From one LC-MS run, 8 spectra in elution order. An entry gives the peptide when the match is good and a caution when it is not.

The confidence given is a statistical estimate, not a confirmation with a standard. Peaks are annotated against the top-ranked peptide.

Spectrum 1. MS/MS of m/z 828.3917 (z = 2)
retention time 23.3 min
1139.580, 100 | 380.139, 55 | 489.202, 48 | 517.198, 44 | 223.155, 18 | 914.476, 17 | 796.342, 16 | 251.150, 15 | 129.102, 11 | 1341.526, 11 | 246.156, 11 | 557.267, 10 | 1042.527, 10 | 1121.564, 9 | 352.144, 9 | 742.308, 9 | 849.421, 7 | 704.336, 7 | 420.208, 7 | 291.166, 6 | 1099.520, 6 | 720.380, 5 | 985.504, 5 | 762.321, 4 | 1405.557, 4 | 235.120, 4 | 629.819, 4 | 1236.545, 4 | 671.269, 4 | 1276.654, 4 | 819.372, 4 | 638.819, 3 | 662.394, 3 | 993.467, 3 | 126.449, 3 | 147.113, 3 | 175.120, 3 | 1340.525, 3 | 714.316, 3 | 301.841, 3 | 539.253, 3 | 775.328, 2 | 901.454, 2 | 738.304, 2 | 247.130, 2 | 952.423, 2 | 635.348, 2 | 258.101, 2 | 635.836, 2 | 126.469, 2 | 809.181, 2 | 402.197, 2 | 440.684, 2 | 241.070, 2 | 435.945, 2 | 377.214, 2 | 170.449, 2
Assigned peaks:
| m/z | ion |
|---|---|
| 129.10 | y1-18 |
| 147.11 | y1 |
| 235.12 | int HP |
| 291.17 | y3 |
| 352.14 | a3 |
| 380.14 | b3 |
| 402.20 | y4-18 |
| 420.21 | y4 |
| 489.20 | a4 |
| 517.20 | b4 |
| 539.25 | y5-18 |
| 557.27 | y5 |
| 629.82 | y12-18^2+ |
| 638.82 | y12^2+ |
| 671.27 | b6 |
| 704.34 | y6 |
| 714.32 | a7 |
| 742.31 | b7 |
| 819.37 | precursor-18^2+ |
| 914.48 | y8 |
| 985.50 | y9 |
| 1042.53 | y10 |
| 1099.52 | b10 |
| 1121.56 | y11-18 |
| 1139.58 | y11 |
| 1276.65 | y12 |
Interpretation: C(pyrocam)VHHPGAPIFHEGSK - leaning, 70%
Observed mass: 1654.769 Da

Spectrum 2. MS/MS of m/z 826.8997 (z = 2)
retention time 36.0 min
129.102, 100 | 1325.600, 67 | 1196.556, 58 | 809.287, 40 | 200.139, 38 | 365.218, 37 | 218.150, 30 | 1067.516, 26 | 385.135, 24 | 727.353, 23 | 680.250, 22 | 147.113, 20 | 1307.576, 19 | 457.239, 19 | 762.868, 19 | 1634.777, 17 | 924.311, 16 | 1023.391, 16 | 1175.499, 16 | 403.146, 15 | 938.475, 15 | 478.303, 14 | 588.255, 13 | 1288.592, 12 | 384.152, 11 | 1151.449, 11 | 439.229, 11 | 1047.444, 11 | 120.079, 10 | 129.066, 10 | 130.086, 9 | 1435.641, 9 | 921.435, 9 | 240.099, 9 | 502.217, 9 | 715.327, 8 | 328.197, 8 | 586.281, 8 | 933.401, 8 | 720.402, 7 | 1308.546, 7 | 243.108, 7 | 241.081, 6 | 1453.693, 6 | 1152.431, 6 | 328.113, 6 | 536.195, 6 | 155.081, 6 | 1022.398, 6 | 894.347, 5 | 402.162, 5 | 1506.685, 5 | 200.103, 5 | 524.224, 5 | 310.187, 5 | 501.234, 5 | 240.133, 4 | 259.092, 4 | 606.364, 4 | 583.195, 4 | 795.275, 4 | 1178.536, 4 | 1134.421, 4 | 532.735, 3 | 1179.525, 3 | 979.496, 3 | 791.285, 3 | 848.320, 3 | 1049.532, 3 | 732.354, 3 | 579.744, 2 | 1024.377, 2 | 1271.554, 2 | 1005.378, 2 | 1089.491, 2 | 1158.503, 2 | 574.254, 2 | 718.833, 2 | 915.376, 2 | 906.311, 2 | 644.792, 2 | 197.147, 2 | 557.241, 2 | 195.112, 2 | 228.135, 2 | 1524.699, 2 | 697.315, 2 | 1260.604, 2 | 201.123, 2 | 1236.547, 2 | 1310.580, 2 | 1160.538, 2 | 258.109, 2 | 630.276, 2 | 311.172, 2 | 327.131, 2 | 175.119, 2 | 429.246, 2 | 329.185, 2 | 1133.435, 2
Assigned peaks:
| m/z | ion |
|---|---|
| 120.08 | imm F |
| 129.07 | b2 |
| 129.10 | y1-18 |
| 130.09 | y1-17 |
| 147.11 | y1 |
| 200.10 | b3 |
| 200.14 | y2-18 |
| 201.12 | y2-17 |
| 218.15 | y2 |
| 241.08 | int EE-18 |
| 243.11 | int NQ |
| 259.09 | int EE |
| 310.19 | b4-18 |
| 311.17 | b4-17 |
| 328.20 | b4 |
| 329.19 | int AKE |
| 365.22 | y3 |
| 429.25 | a5 |
| 439.23 | b5-18 |
| 457.24 | b5 |
| 478.30 | y4 |
| 524.22 | b9^2+ |
| 579.74 | b10-17^2+ |
| 586.28 | b6 |
| 588.26 | b10^2+ |
| 606.36 | y5 |
| 644.79 | b11^2+ |
| 697.32 | b7-18 |
| 715.33 | b7 |
| 718.83 | y11-17^2+ |
| 720.40 | y6 |
| 727.35 | y11^2+ |
| 762.87 | y12^2+ |
| 915.38 | b8-18 |
| 921.44 | y7-17 |
| 933.40 | b8 |
| 938.48 | y7 |
| 1047.44 | b9 |
| 1067.52 | y8 |
| 1175.50 | b10 |
| 1178.54 | y9-18 |
| 1179.53 | y9-17 |
| 1196.56 | y9 |
| 1271.55 | b11-17 |
| 1288.59 | b11 |
| 1307.58 | y10-18 |
| 1325.60 | y10 |
| 1435.64 | b12 |
| 1453.69 | y11 |
| 1506.69 | b13 |
Interpretation: GAAKEEEW(diox)NQLFAK - fairly confident, 90%
Mods: dioxidation on W8; Elemental formula: C73H109N19O25; Mass error: +0.4 ppm; Matched intensity: 69%; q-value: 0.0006; From protein: Transketolase (SMACR_04018, A0A8S8ZPE7); Observed mass: 1651.785 Da

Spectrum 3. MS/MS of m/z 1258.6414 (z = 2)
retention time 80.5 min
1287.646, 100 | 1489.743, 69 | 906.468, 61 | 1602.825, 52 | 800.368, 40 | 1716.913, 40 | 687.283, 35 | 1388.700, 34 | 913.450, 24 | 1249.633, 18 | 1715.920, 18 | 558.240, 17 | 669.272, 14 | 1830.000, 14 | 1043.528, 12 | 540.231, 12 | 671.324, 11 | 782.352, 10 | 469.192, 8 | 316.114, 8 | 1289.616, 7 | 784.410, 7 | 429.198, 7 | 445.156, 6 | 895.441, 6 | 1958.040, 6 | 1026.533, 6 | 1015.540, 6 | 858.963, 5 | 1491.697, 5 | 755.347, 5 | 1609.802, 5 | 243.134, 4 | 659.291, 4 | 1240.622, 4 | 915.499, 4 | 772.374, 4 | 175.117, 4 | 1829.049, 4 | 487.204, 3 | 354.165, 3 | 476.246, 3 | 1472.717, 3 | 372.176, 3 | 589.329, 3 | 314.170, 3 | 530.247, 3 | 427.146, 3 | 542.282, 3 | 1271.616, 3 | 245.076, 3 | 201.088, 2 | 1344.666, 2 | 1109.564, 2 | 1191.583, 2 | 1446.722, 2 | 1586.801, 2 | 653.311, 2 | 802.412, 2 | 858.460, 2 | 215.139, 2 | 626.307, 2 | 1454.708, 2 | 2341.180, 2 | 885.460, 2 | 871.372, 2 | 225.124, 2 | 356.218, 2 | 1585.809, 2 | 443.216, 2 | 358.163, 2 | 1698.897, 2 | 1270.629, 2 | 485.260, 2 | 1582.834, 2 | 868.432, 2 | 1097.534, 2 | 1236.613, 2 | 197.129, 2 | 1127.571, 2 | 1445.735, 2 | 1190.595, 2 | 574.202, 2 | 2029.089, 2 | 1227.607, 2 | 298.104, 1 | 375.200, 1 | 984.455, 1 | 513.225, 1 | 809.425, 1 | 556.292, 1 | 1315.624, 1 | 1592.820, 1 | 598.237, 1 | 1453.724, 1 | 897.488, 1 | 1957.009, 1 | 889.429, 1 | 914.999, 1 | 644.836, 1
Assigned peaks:
| m/z | ion |
|---|---|
| 175.12 | y1 |
| 201.09 | int AE |
| 215.14 | a2 |
| 225.12 | b2-18 |
| 243.13 | b2 |
| 245.08 | int ED |
| 298.10 | int EDA-18 |
| 314.17 | int AEI |
| 316.11 | int EDA |
| 354.17 | b3-18 |
| 356.22 | int EII |
| 358.16 | int LED |
| 372.18 | b3 |
| 375.20 | y3 |
| 429.20 | int LEDA |
| 445.16 | int EDAE |
| 469.19 | b4-18 |
| 476.25 | y4 |
| 487.20 | b4 |
| 530.25 | a5 |
| 540.23 | b5-18 |
| 558.24 | b5 |
| 589.33 | y5 |
| 659.29 | a6 |
| 669.27 | b6-18 |
| 687.28 | b6 |
| 772.37 | a7 |
| 782.35 | b7-18 |
| 800.37 | b7 |
| 858.46 | y15^2+ |
| 858.96 | y15^2+ iso1 |
| 885.46 | a8 |
| 895.44 | b8-18 |
| 906.47 | y8 |
| 913.45 | b8 |
| 915.00 | y16^2+ |
| 915.50 | y16^2+ iso1 |
| 1026.53 | b9 |
| 1043.53 | y9 |
| 1109.56 | b10-18 |
| 1190.60 | y10 |
| 1249.63 | precursor-17^2+ |
| 1270.63 | y11-17 |
| 1287.65 | y11 |
| 1388.70 | y12 |
| 1472.72 | y13-17 |
| 1489.74 | y13 |
| 1585.81 | y14-17 |
| 1586.80 | y14-17 iso1 |
| 1602.83 | y14 |
| 1609.80 | b14 |
| 1698.90 | y15-17 |
| 1715.92 | y15 |
| 1716.91 | y15 iso1 |
| 1958.04 | y17 |
| 2029.09 | y18 |
| 2341.18 | b21 |
Interpretation: ELEDAEIIITTPFHPGYLTAER at M+1 - confident, 99%
Mods: none; Elemental formula: C114H175N27O37; Matched intensity: 85%; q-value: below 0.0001; From protein: Formate dehydrogenase (SMACR_02657, A0A8S9A2M9); Observed mass: 2515.268 Da (M+1 peak)

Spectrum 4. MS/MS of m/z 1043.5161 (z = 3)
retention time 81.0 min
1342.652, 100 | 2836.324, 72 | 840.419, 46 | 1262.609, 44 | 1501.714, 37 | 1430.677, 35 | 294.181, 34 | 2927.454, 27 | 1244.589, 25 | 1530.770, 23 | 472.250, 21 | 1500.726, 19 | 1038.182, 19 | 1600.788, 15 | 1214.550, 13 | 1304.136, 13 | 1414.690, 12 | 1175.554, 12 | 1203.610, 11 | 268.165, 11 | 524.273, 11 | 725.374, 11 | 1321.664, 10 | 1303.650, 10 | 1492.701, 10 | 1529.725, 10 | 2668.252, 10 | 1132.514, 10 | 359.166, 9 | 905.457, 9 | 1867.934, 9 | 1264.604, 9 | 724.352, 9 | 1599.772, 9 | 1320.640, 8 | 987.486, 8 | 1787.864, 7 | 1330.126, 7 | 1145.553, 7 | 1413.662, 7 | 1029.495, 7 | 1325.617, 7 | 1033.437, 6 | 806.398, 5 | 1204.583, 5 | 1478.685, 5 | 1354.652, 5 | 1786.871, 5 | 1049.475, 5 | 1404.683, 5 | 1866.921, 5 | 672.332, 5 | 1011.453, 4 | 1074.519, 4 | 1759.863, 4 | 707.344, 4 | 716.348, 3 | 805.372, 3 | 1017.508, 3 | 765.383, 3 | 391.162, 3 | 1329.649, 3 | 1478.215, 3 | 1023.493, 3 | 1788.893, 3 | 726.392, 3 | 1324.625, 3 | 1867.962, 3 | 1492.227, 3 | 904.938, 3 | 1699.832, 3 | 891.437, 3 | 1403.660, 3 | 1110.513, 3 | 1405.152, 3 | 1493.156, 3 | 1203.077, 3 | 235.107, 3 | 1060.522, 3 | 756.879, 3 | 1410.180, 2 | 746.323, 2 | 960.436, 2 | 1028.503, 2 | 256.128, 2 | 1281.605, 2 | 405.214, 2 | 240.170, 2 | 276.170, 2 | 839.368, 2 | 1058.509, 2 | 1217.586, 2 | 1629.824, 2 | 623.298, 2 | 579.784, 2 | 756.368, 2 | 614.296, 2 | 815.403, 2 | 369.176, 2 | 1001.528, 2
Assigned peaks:
| m/z | ion |
|---|---|
| 235.11 | int FS |
| 256.13 | int SPA |
| 268.17 | int IPG |
| 276.17 | y2-18 |
| 294.18 | y2 |
| 359.17 | b3 |
| 369.18 | int PGVD |
| 405.21 | y3-18 |
| 472.25 | b4 |
| 524.27 | y4 |
| 579.78 | b11-17^2+ |
| 614.30 | y11-18^2+ |
| 623.30 | y11^2+ |
| 707.34 | y13^2+ |
| 724.35 | y6 |
| 756.37 | b15-18^2+ |
| 756.88 | b15-17^2+ |
| 765.38 | b15^2+ |
| 806.40 | b16-17^2+ |
| 840.42 | b8 |
| 987.49 | b9 |
| 1033.44 | y9 |
| 1074.52 | b10 |
| 1132.51 | y10 |
| 1175.55 | b11 |
| 1244.59 | b12-18 |
| 1262.61 | b12 |
| 1320.64 | y26-17^2+ |
| 1324.63 | y12-18 |
| 1325.62 | y12-17 |
| 1342.65 | y12 |
| 1413.66 | y13 |
| 1430.68 | b14 |
| 1500.73 | y14 |
| 1599.77 | y15 |
| 1600.79 | y15 iso1 |
| 1786.87 | b18 |
| 1787.86 | b18 iso1 |
| 1866.92 | y18 |
| 1867.93 | y18 iso1 |
Interpretation: SDRIPGVDFSTSPAVVSAPIVATDAETEFK + a sodium ion in place of a proton (+21.982 Da) (site open) - fairly confident, 90%
From protein: Uncharacterized protein (SMACR_06292, A0A8S8ZWH9); Observed mass: 3127.526 Da

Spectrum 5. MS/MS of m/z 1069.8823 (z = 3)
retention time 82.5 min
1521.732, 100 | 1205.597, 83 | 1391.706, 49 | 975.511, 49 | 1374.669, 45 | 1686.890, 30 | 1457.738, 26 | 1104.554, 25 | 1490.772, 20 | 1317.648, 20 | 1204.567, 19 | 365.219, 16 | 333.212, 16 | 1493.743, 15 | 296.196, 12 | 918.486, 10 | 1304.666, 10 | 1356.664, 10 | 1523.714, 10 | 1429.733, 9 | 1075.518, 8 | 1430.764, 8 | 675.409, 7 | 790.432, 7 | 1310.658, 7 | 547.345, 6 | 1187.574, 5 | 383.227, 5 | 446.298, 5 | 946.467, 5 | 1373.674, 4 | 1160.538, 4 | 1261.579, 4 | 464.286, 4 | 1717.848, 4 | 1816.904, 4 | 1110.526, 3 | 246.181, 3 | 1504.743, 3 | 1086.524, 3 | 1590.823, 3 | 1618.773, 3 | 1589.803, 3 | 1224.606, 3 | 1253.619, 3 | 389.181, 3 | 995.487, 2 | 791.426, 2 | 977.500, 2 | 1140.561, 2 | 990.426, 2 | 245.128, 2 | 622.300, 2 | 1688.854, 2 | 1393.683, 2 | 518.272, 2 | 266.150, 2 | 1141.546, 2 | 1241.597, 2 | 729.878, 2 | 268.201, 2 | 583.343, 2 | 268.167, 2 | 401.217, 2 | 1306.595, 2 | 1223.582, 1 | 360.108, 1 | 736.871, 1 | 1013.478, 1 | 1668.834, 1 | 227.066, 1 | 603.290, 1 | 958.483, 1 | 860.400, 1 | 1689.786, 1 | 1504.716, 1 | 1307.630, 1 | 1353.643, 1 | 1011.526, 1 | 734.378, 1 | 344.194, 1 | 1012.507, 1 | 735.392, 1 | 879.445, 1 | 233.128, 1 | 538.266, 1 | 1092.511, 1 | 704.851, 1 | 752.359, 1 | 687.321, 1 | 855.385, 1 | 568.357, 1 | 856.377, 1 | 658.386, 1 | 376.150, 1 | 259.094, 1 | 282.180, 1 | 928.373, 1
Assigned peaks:
| m/z | ion |
|---|---|
| 245.13 | int FP |
| 246.18 | y2 |
| 259.09 | int EE |
| 296.20 | int PVV |
| 333.21 | y3 |
| 344.19 | int FPV |
| 383.23 | int PVVS |
| 401.22 | int GFPV |
| 446.30 | y4 |
| 518.27 | b4 |
| 538.27 | b8^2+ |
| 547.35 | y5 |
| 583.34 | int PVVSVT |
| 658.39 | y6-17 |
| 675.41 | y6 |
| 736.87 | y14-18^2+ |
| 752.36 | b12-18^2+ |
| 790.43 | y7 |
| 918.49 | y8 |
| 946.47 | b7 |
| 958.48 | y9-17 |
| 975.51 | y9 |
| 1011.53 | b8-64 |
| 1075.52 | b8 |
| 1086.52 | y10-18 |
| 1104.55 | y10 |
| 1140.56 | b9-64 |
| 1187.57 | y11-18 |
| 1204.57 | b9 |
| 1205.60 | y11 |
| 1304.67 | y12 |
| 1317.65 | b10 |
| 1356.66 | b11-18 |
| 1373.67 | y13-18 |
| 1374.67 | b11 |
| 1391.71 | y13 |
| 1457.74 | b12-64 |
| 1490.77 | y14 |
| 1493.74 | a12 |
| 1504.72 | b12-17 |
| 1521.73 | b12 |
| 1618.77 | b13 |
| 1686.89 | y16 |
| 1717.85 | b14 |
| 1816.90 | b15 |
Interpretation: TIM(ox)RPW(diox)IEELGFPVVSVTEGQDQTLSVK - fairly confident, 85%
Mods: oxidation on M3 and dioxidation on W6; Elemental formula: C142H227N35O47S; Mass error: +2.5 ppm; Matched intensity: 82%; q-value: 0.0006; From protein: Leukotriene A-4 hydrolase homolog (SMACR_09169, A0A8S9A0X3); Observed mass: 3206.625 Da

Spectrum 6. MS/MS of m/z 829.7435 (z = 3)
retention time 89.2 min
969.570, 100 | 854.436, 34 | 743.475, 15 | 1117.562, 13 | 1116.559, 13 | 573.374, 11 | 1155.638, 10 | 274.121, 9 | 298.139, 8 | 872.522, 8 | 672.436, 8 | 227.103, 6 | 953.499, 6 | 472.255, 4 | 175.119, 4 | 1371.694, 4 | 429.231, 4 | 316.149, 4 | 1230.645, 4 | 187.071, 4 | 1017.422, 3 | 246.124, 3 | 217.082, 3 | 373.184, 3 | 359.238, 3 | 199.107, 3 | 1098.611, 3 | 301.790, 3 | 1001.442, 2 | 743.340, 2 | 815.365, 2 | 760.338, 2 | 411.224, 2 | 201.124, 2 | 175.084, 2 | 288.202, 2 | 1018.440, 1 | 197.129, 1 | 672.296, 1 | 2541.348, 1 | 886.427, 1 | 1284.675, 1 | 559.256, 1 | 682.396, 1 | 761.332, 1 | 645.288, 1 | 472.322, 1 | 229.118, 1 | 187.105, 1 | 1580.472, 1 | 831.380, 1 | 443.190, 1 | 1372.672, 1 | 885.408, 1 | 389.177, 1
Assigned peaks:
| m/z | ion |
|---|---|
| 175.12 | y1 |
| 187.07 | int AD |
| 187.11 | int VS |
| 199.11 | int EP-28 |
| 201.12 | int VT |
| 217.08 | int SE |
| 227.10 | int EP |
| 246.12 | a2 |
| 274.12 | b2 |
| 288.20 | y2 |
| 298.14 | int PEA |
| 316.15 | int VSE |
| 359.24 | y3 |
| 373.18 | b3 |
| 472.32 | y4 |
| 573.37 | y5 |
| 672.44 | y6 |
| 743.48 | y7 |
| 760.34 | b6 |
| 831.38 | b7 |
| 872.52 | y8 |
| 969.57 | y9 |
| 1098.61 | y10 |
| 1155.64 | y11 |
| 1284.68 | y12 |
| 1371.69 | y13 |
Interpretation: SWVW(ox)NAAADVSEGEPEAVTLAIR - tentative, 60%
Observed mass: 2486.209 Da

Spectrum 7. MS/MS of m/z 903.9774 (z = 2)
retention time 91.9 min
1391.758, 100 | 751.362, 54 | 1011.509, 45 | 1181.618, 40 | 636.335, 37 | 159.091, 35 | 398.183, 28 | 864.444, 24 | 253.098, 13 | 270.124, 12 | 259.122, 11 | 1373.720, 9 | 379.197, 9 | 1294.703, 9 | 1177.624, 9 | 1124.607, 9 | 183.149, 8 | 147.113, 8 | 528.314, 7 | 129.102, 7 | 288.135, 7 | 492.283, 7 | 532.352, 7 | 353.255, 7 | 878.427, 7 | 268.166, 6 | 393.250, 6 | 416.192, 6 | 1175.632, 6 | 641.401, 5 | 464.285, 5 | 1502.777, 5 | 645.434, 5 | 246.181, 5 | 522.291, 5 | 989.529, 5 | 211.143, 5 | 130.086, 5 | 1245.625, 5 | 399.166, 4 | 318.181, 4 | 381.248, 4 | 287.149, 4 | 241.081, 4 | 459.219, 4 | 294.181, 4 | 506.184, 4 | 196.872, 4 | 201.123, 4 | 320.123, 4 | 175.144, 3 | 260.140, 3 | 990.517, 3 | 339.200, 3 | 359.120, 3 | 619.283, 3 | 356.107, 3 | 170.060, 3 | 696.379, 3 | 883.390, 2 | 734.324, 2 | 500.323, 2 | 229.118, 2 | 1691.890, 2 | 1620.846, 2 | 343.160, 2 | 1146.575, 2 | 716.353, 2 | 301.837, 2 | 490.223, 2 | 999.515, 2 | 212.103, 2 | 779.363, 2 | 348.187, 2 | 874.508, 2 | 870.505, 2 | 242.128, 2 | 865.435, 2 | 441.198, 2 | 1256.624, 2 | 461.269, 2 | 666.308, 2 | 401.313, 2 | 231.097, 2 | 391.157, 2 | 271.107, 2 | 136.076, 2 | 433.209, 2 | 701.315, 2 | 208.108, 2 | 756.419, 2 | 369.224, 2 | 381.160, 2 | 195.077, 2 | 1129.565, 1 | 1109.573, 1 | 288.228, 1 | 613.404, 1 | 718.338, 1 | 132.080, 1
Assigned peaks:
| m/z | ion |
|---|---|
| 129.10 | y1-18 |
| 130.09 | y1-17 |
| 147.11 | y1 |
| 159.09 | imm W |
| 183.15 | int PL-28 |
| 201.12 | int IN(deam)-28 |
| 211.14 | int PL |
| 229.12 | int IN(deam) |
| 246.18 | y2 |
| 260.14 | a2 |
| 268.17 | int PLG |
| 270.12 | b2-18 |
| 288.14 | b2 |
| 318.18 | int GLF |
| 339.20 | int QPL |
| 343.16 | int IN(deam)N |
| 359.12 | int N(deam)NE |
| 381.25 | int PLGL |
| 393.25 | y3 |
| 398.18 | b3-18 |
| 399.17 | b3-17 |
| 416.19 | b3 |
| 506.18 | int N(deam)NEF |
| 522.29 | y4 |
| 528.31 | int PLGLF |
| 636.34 | y5 |
| 641.40 | int PLGLFI |
| 696.38 | y12^2+ |
| 751.36 | y6 |
| 864.44 | y7 |
| 1011.51 | y8 |
| 1124.61 | y9 |
| 1181.62 | y10 |
| 1294.70 | y11 |
| 1391.76 | y12 |
| 1502.78 | y13-17 |
Interpretation: WTQPLGLFIN(deam)NEFVK - fairly confident, 95%
Mods: deamidation on N10; Elemental formula: C87H127N19O23; Mass error: +2.8 ppm; Matched intensity: 71%; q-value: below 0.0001; From protein: aldehyde dehydrogenase (NAD(+)) (SMACR_06449, A0A8S8ZH80); Observed mass: 1805.940 Da

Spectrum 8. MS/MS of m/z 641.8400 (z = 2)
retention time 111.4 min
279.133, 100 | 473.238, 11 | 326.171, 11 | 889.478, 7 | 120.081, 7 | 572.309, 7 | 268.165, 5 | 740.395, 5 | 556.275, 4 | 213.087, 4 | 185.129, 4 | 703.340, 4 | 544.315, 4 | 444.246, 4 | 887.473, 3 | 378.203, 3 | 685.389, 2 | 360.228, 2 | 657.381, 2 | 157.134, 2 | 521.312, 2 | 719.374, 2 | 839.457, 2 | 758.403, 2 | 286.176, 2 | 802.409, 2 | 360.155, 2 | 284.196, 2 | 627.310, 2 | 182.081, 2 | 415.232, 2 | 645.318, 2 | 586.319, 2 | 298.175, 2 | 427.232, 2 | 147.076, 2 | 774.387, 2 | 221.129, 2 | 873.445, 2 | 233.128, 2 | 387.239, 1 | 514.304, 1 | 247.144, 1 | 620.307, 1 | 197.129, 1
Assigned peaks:
| m/z | ion |
|---|---|
| 120.08 | imm F |
| 157.13 | a2 |
| 182.08 | y1 |
| 185.13 | b2 |
| 197.13 | int VP |
| 213.09 | int PD |
| 247.14 | int FV |
| 268.17 | b3-18 |
| 279.13 | y2 |
| 286.18 | b3 |
| 326.17 | int PDL |
| 360.16 | int FPD |
| 360.23 | int LFV |
| 378.20 | y3 |
| 415.23 | b4-18 |
| 473.24 | int FPDL |
| 572.31 | int PDLFV |
| 627.31 | b6-18 |
| 645.32 | b6 |
| 740.40 | b7-18 |
| 758.40 | b7 |
| 887.47 | b8-18 |
Interpretation: LATFPDLFVPY - confident, 99%
Mods: none; Elemental formula: C65H91N11O16; Mass error: +0.7 ppm; Matched intensity: 76%; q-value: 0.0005; From protein: MKT1 protein (SMACR_02537, A0A8S8ZSS4); Observed mass: 1281.665 Da

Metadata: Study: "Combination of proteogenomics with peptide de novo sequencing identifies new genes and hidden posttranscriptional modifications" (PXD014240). Organism of origin: Sordaria macrospora. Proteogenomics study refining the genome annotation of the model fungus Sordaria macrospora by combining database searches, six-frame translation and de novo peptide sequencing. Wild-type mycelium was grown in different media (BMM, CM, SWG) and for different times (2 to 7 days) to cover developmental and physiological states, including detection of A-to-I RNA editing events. Sample details: strain: R19027 (wild type); genotype: wild type; genome: PRJNA391581; material: mycelium; time: 7 days; medium: BMM liquid medium; method: trypsin digestion, pH 8. The peptides come from proteins digested with trypsin.